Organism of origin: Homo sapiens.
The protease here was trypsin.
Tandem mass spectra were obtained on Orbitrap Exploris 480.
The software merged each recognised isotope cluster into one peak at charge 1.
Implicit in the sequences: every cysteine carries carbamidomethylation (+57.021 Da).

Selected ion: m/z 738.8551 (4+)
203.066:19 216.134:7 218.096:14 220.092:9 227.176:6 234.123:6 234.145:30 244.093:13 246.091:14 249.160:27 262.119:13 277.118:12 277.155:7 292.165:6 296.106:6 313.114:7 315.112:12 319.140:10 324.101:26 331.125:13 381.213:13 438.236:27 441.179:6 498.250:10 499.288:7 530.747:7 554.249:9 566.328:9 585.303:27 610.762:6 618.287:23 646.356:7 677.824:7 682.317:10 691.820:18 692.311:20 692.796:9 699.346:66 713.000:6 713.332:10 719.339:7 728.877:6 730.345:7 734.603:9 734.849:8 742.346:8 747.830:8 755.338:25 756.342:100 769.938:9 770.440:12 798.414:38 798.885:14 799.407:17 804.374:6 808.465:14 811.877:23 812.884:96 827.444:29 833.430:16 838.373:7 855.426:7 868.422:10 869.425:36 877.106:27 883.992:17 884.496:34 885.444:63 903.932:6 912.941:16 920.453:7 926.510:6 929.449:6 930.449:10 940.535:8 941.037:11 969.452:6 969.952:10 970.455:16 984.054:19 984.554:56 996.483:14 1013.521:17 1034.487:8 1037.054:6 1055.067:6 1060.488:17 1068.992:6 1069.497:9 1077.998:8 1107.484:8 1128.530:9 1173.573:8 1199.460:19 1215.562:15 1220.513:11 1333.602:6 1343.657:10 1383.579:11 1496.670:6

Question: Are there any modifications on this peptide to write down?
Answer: No modifications to list.

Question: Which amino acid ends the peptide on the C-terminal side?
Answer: Lysine, symbol K.

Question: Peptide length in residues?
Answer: Residues: 25.

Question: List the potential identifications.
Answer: KYCMGDRPVQFEILSDQSVNFGFSK (0.99)

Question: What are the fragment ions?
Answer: 203.066 (internal SD), 216.134 (y2-H2O+), 227.176 (internal IL), 234.123 (internal NF-CO), 234.145 (y2+), 244.093 (internal DQ), 262.119 (internal NF), 277.118 (internal FE), 292.165 (b2+), 296.106 (internal YC-CO), 313.114 (internal SDQ-H2O), 319.140 (internal NFG), 324.101 (internal YC), 331.125 (internal SDQ), 381.213 (y3+), 438.236 (y4+), 498.250 (y9-H2O++), 585.303 (y5+), 618.287 (b10++), 682.317 (y6-NH3+), 691.820 (b11++), 699.346 (y6+), 734.603 (prec-NH3++++), 734.849 (prec-NH3++++ isotope), 747.830 (b12-NH3++), 756.342 (b12++), 798.414 (y7+), 804.374 (b13-NH3++), 812.884 (b13++), 868.422 (y8-NH3+), 869.425 (b14++), 885.444 (y8+), 903.932 (b15-H2O++), 912.941 (b15++), 970.455 (b16++), 996.483 (y9-NH3+), 1034.487 (b17++), 1068.992 (b18-H2O++), 1069.497 (b18-NH3++), 1077.998 (b18++), 1128.530 (y10+), 1215.562 (y11+)

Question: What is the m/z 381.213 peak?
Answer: For m/z 381.213, the assignment is y3+: the last 3 residues (FSK), charge 1+.

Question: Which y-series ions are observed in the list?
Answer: y2, y3, y4, y5, y6, y7, y8, y10 and y11.

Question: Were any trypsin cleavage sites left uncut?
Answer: Number missed: 1, directly after K1.

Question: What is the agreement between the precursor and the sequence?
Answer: Expected m/z 738.8559; deviation -1.1 ppm.